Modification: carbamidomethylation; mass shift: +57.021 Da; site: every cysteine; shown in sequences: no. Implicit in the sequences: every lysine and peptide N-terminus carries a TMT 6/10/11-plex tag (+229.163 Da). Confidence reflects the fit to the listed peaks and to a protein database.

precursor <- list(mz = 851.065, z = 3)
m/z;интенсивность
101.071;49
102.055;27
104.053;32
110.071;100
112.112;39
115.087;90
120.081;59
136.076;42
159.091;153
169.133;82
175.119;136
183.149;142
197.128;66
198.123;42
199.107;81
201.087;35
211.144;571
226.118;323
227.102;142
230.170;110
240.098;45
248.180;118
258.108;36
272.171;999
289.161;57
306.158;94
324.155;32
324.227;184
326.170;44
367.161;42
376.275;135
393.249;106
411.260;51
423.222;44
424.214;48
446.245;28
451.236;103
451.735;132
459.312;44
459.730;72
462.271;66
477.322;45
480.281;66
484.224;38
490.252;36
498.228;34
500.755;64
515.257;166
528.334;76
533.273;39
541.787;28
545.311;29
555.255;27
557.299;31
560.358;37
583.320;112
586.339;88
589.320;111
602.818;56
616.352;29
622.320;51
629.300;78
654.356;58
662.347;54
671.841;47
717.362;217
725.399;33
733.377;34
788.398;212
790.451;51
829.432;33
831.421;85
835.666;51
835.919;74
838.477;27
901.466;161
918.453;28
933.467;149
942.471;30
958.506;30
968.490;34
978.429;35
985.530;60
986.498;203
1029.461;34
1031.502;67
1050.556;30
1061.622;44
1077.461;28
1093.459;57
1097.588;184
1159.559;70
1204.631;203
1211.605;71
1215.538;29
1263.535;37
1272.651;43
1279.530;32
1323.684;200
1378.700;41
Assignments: 175.119 y1, 289.161 y2, 515.257 y4, 629.300 y5, 978.429 y8, 1093.459 y9, 1279.530 y10, 586.339 b4, 831.421 b6, 1031.502 b8, 1159.559 b9, 1272.651 b10, 498.228 y4-NH3, 1029.461 y9-CH4SO, 1215.538 y10-CH4SO, 101.071 immonium Q, 102.055 immonium E, 104.053 immonium M, 159.091 immonium W, 230.170 whole tag
ID: GLGEMNAEQLWDTTM(+15.99)NPENR - high
Formula: C103[13C]4H168N29[15N]O38S2 | Monoisotopic mass: 2550.1682 Da | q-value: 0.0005 | Protein: DNA gyrase subunit B (gyrB, A0A6P1ZNB8) | Protein's organism: Oceanidesulfovibrio marinus | Neutral mass: 2550.173 Da

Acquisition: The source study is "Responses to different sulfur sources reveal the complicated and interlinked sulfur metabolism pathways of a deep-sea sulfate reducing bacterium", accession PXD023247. The biological material was derived from Oceanidesulfovibrio marinus. Recorded for this sample: run type: fraction series; strain: CS1; material: cells. Proteins were proteolysed with trypsin. Run on Q Exactive Plus, fragmented with HCD.